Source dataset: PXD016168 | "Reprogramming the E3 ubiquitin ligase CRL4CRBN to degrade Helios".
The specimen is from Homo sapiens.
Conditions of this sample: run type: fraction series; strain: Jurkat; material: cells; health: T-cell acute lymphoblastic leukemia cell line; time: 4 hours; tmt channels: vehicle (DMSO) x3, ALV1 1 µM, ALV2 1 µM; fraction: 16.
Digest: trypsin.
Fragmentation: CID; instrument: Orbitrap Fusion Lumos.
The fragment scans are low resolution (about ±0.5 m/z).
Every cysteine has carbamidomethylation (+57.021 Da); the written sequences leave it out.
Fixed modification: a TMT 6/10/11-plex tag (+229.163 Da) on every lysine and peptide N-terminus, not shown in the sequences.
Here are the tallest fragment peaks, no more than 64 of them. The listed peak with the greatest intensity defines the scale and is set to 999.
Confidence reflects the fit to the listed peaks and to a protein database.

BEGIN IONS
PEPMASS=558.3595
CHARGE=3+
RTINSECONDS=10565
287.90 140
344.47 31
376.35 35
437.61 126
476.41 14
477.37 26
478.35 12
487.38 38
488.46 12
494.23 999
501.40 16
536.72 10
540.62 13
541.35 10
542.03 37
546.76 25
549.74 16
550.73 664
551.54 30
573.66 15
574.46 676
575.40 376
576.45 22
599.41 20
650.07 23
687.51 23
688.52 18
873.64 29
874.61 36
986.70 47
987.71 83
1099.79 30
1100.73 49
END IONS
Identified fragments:
ion	m/z
y1 +K	376.35
y2 +T	477.37
y3 +P	574.46
y3^2+	287.90
y4 +L	687.51
y4^2+	344.47
b3 +GTL	501.40
b7	873.64
b7^2+	437.61
b8 +L	986.70
b8^2+	494.23
b9 +L	1099.79
b9^2+	550.73
Putative IDs:
  GTLTSLALLPTK [near certain, 99%]
Mods: only the fixed ones
Monoisotopic mass: 1672.0541 Da
Matched intensity: 77%
Bond coverage: 6 of 11
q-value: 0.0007
Protein: WD repeat-containing protein 81 (WDR81, Q562E7)
Protein positions: 1914-1925
Stretches of unproven order: G1-L3, T4-A7